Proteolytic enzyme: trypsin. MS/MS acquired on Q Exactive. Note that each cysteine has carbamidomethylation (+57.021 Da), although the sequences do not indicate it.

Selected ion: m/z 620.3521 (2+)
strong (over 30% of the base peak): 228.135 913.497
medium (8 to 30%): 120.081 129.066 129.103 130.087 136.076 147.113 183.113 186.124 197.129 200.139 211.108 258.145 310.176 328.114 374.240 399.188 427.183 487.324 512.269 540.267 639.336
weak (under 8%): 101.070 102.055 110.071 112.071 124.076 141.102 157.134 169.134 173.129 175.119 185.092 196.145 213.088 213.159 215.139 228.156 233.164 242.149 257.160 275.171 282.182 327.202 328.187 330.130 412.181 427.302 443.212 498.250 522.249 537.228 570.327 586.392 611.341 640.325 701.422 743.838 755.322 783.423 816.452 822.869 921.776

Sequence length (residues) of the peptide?
Residues: 11.

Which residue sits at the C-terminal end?
It is lysine (K).

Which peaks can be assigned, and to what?
147.113	y1
275.171	y2
374.240	y3
487.324	y4
586.392	y5
701.422	y6
816.452	y7
913.497	y8
228.135	b2
327.202	b3
129.103	y1-H2O
130.087	y1-NH3
257.160	y2-H2O
258.145	y2-NH3
211.108	b2-NH3
310.176	b3-NH3
200.139	a2
611.341	precursor-H2O^2
169.134	int VP-CO
185.092	int PD-CO
197.129	int VP
213.088	int PD
213.159	int VL
328.114	int PDD
328.187	int DVL
330.130	int DDV
427.183	int VPDD
443.212	int DDVL
540.267	int PDDVL
639.336	int PDDVLV
101.070	imm(Q)

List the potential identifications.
{"INVPDDVLVQK": 0.99}

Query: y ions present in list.
y1, y2, y3, y4, y5, y6, y7 and y8.